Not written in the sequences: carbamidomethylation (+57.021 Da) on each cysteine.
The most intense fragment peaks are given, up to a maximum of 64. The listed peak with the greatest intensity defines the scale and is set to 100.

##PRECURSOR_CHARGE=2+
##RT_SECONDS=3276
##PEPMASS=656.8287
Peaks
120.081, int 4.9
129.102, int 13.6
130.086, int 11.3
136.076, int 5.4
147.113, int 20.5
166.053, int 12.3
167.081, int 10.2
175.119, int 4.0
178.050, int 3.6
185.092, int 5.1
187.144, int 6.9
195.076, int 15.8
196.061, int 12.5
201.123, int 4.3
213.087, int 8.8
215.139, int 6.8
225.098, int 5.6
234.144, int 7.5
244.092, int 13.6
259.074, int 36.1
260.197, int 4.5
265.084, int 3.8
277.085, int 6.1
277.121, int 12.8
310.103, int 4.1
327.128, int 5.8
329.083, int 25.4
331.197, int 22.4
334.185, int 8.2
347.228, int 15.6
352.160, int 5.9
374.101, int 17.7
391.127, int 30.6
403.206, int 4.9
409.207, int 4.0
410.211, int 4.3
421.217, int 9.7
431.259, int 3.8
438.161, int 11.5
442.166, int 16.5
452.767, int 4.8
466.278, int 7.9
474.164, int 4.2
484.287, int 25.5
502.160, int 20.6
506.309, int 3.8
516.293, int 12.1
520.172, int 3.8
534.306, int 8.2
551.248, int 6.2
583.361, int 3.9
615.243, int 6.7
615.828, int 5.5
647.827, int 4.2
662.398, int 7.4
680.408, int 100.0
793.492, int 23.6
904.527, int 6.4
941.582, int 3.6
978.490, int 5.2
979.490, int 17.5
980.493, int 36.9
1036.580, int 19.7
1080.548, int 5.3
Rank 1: EM[Oxidation]DQLPVHSIK (very strong)
PTMs: oxidation on M2; Molecular formula: C56H93N15O19S; Calculated monoisotopic mass: 1311.6493 Da; Intensity explained: 58%; Bond coverage: 8 of 10; From protein: General transcription factor 3C polypeptide 4 (GTF3C4, Q9UKN8); Location: 365-375; Taxon: Homo sapiens
Assignments:
680.408	y6
259.074	b2-18
391.127	int(M[Oxidation]DQ)
484.287	y4
793.492	y7
502.160	b4-18
147.113	y1
1036.580	y9
374.101	b3-18
347.228	y3
244.092	int(DQ)
129.102	y1-18
130.086	y1-17
421.217	int(PVHS)
213.087	b2-64
534.306	int(PVHSI)
334.185	int(PVH)
466.278	y4-18
662.398	y6-18
615.243	b5-18
904.527	y8-17
277.085	b2
225.098	int(HS)
452.767	y8-17(2+)
260.197	y2
201.123	int(SI)
647.827	p-18(2+)
583.361	y5
520.172	b4

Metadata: Sample source (organism): Homo sapiens. enzyme=trypsin. For these spectra the fragmentation method was HCD.